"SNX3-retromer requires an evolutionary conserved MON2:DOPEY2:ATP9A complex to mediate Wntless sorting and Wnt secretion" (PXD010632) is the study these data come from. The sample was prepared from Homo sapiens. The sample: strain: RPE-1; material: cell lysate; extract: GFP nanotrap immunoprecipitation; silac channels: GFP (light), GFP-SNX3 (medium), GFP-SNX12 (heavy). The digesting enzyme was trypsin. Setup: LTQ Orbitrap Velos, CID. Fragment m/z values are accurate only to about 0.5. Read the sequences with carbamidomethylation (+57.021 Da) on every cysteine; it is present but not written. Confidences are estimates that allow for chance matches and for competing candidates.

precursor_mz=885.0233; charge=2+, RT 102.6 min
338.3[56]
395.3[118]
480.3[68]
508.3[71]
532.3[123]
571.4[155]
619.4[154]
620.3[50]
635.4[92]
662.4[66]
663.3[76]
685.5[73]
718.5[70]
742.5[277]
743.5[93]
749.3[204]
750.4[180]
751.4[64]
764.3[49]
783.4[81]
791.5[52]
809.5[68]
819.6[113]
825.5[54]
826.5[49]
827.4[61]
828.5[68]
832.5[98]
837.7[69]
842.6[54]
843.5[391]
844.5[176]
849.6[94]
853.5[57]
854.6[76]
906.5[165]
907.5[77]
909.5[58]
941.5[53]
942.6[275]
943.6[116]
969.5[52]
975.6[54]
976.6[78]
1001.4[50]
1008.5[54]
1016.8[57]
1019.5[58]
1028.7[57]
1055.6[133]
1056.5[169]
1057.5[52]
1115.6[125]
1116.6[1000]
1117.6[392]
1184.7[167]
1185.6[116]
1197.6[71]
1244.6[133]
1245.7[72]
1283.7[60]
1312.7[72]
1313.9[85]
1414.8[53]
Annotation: 532.3 -> y(4) | 619.4 -> y(5) | 718.5 -> y(6) | 819.6 -> y(7) | 906.5 -> y(8) | 1019.5 -> y(9) | 1116.6 -> y(10) | 1244.6 -> y(11) | 1414.8 -> y(13) | 750.4 -> b(7) | 338.3 -> b(3)-NH3 | 395.3 -> b(4)-NH3 | 508.3 -> b(5)-NH3 | 635.4 -> b(6)-H2O | 620.3 -> y(5) 13C | 751.4 -> b(7) 13C | 907.5 -> y(8) 13C | 1117.6 -> y(10) 13C | 1245.7 -> y(11) 13C
ID: QLLGLQPISTVSPLHR[+10.0083] (99%)
Calculated mass: 1768.0235 Da
Precursor mass error: +4.8 ppm
Cleavages seen: 9 of 15
Source protein: Protein mono-ADP-ribosyltransferase PARP4 (PARP4, Q9UKK3)
Protein positions: 1702-1717